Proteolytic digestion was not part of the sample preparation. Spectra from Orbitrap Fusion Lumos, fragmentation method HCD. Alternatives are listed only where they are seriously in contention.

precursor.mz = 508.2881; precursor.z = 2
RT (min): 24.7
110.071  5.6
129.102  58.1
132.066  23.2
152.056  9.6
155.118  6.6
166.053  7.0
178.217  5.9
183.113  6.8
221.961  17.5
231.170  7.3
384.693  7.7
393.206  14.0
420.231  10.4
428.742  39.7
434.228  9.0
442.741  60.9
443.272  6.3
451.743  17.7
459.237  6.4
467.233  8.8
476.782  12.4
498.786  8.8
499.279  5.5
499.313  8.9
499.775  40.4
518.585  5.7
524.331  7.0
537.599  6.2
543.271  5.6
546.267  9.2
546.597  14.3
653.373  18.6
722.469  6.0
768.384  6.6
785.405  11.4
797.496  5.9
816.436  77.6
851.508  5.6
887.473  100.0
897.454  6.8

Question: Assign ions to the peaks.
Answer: y2 (231.17), y4 (524.33), y5 (653.37), y6 (816.44), y7 (887.47), b6 (785.41), b6 2+ (393.21), b7 2+ (442.74), b2-NH3 (183.11), b6-NH3 (768.38), b6-NH3 2+ (384.69), b7-NH3 2+ (434.23), prec-H2O 2+ (499.28), prec-NH3 2+ (499.78), Imm-H (110.07)

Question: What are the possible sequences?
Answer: KAYERHVL [0.99]

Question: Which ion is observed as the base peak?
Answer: Identity of m/z 887.473: y7 - the last 7 residues (AYERHVL), charge 1+.